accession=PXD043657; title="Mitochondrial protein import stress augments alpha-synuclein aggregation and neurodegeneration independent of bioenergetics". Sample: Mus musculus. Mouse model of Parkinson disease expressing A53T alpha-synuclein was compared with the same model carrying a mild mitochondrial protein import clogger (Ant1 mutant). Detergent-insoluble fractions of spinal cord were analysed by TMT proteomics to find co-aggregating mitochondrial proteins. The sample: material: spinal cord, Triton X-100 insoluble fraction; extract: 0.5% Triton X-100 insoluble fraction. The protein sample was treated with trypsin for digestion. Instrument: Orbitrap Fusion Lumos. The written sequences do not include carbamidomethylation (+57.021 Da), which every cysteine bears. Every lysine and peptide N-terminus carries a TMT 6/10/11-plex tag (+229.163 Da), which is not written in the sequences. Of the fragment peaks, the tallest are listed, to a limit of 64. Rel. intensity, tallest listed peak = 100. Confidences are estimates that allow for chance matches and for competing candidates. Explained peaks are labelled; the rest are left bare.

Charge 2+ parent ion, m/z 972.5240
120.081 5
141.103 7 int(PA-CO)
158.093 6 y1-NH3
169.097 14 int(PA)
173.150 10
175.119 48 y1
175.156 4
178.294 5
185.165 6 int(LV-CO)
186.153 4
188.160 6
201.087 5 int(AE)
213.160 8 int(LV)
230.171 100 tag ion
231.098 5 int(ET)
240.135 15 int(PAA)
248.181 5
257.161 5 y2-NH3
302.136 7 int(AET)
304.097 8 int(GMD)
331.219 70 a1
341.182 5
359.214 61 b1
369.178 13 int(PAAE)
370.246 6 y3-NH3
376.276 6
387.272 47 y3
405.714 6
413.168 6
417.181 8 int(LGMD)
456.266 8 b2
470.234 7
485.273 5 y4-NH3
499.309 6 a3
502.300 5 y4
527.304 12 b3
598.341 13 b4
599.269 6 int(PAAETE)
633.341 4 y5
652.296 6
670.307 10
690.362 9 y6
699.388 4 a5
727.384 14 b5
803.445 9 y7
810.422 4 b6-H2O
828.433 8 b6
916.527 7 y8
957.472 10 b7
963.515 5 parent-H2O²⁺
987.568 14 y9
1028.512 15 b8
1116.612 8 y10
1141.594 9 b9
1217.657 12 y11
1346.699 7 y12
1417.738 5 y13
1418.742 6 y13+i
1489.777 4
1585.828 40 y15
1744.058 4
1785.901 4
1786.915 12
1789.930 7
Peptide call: EPAAETEALLGMDLVR (99%)
Modifications: only the fixed ones
Chemical formula: C81[13C]4H143N20[15N]O28S
Precursor mass error: +5.0 ppm
Explained intensity: 85%
Species: Mus musculus
Residues whose order the peaks leave open: L14-V15